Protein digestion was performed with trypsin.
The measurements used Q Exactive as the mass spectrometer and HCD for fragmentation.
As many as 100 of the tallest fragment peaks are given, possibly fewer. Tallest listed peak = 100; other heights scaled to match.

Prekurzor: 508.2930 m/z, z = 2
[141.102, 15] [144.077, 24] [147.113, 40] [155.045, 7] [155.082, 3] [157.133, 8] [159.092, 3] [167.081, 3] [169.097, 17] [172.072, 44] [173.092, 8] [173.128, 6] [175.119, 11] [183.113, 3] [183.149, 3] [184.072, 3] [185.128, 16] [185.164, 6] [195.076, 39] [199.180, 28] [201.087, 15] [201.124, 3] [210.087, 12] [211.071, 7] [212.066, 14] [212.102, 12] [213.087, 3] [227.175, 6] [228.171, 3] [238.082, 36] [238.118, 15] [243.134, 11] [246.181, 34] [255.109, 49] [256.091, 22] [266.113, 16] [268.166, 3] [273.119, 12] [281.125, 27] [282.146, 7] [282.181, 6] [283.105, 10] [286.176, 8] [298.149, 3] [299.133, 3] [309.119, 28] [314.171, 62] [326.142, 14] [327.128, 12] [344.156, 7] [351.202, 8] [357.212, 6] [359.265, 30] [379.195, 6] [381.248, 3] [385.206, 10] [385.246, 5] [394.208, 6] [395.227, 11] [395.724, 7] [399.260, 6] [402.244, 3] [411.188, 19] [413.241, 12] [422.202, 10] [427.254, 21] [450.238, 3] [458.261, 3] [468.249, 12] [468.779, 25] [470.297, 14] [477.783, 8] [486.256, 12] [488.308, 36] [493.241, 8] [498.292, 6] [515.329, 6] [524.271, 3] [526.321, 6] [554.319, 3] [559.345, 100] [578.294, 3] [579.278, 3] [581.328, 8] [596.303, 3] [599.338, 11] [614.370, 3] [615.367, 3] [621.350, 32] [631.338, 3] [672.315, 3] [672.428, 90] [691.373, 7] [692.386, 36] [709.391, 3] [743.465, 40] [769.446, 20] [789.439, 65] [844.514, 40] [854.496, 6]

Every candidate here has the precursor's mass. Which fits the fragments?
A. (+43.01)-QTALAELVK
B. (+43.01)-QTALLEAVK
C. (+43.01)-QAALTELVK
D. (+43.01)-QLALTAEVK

Best fit: A
Ion matches (b and y): 11 for A, 9 for B, 6 for C and 4 for D.

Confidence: 90%
Fragment matches: 147.113 y1; 246.181 y2; 359.265 y3; 488.308 y4; 559.345 y5; 672.428 y6; 743.465 y7; 844.514 y8; 172.072 b1; 273.119 b2; 344.156 b3; 228.171 y2-H2O; 470.297 y4-H2O; 255.109 b2-H2O; 256.091 b2-NH3; 326.142 b3-H2O; 327.128 b3-NH3; 144.077 a1; 268.166 int. TAL-H2O; 286.176 int. TAL; 314.171 int. LAE; 357.212 int. TALA; 385.206 int. ALAE; 413.241 int. AELV; 427.254 int. LAEL